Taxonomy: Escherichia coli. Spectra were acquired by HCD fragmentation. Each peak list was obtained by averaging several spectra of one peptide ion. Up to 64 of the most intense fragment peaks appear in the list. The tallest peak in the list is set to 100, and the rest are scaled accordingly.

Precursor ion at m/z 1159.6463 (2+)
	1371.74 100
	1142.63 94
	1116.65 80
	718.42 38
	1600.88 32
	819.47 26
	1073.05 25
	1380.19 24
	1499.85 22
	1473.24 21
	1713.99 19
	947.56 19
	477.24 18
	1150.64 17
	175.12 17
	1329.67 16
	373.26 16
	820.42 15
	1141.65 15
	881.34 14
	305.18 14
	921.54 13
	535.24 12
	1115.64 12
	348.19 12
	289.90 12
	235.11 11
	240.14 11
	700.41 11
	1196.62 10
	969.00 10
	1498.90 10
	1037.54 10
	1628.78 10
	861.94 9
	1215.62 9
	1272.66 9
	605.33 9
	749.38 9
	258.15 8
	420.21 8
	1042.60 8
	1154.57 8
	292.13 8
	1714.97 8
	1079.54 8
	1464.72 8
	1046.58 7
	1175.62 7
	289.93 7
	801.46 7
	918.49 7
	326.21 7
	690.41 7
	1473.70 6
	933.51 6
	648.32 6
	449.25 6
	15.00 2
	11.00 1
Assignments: {"y3 +SAK": 305.18, "y4 +D": 420.21, "y5 +D": 535.24, "y6 +L": 648.32, "y7 +T": 749.38, "y8 +A": 820.42, "y9 +I": 933.51, "y10 +L": 1046.58, "y11 +E": 1175.62, "y13 +PV": 1371.74, "y14 +K": 1499.85, "y15 +T": 1600.88, "y16 +L": 1713.99, "y17++ +K": 921.54, "y19++ +LE": 1042.60, "b2 +AY": 235.11, "b3 +L": 348.19, "b4 +E": 477.24, "b5 +K": 605.33, "b6 +L": 718.42, "b7 +T": 819.47, "b8 +K": 947.56, "b13": 1498.90, "y20-NH3++": 1115.64, "b6-H2O": 700.41, "b7-H2O": 801.46, "a4": 449.25, "a6": 690.41, "precursor-H2O++": 1150.64, "int. EK-H2O": 240.14, "int. EK": 258.15, "y16 M+1": 1714.97}
Top hit: AYLEKLTKPVELIATLDDSAK
How sure: secure
Theoretical neutral mass: 2317.2781 Da; Intensity explained: 52%; From protein: Alkyl hydroperoxide reductase subunit F (ahpF, P35340); Residues: 12-32; Protein's organism: Escherichia coli; Residues whose order the peaks leave open: A1-Y2, P9-V10, S19-K21